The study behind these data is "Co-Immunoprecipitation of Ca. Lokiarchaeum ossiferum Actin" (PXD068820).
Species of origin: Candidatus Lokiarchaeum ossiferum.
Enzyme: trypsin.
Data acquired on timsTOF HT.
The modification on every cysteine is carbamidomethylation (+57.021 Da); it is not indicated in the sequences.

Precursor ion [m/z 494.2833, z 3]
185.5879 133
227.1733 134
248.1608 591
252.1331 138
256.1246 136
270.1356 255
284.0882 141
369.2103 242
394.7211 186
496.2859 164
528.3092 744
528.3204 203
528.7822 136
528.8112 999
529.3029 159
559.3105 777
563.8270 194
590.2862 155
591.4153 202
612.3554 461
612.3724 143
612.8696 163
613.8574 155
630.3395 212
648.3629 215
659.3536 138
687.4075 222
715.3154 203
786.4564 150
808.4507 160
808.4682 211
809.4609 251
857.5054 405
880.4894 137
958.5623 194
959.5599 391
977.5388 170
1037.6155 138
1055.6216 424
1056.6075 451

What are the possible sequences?
VSAPAPTAVKPVDTK
Match probability: 0.99
Close rivals: none in contention

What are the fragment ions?
248.1608 y2, 528.3092 y10(2+), 559.3105 y5, 563.8270 y11(2+), 612.3554 y12(2+), 659.3536 b14-17(2+), 687.4075 y6, 857.5054 y8, 958.5623 y9, 1037.6155 y10-18, 1055.6216 y10

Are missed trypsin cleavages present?
There are none.

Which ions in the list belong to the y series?
y2, y5, y6, y8, y9, y10, y11 and y12.